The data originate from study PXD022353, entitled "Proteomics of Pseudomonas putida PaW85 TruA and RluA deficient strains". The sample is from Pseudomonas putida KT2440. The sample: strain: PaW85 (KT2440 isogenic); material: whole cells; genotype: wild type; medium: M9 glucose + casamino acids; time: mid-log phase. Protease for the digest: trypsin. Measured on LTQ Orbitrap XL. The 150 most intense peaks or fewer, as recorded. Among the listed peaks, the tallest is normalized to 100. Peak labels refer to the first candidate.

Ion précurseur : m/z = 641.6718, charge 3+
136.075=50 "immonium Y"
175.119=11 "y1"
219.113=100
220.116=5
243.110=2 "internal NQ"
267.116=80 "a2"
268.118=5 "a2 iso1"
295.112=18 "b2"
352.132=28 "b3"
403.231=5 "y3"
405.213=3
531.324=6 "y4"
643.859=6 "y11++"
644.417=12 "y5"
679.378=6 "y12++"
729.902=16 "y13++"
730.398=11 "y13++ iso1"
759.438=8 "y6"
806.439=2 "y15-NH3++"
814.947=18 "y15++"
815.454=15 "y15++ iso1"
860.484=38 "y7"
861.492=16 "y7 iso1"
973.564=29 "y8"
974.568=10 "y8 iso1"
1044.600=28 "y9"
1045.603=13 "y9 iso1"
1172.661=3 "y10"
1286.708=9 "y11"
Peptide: YMGLTANQAITDIKLDR
Reliability: firm, 99%
Modifications: none | Precursor mass error: +0.2 ppm | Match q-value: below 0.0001 | Residues the ladder does not order: Y1-M2, L15-D16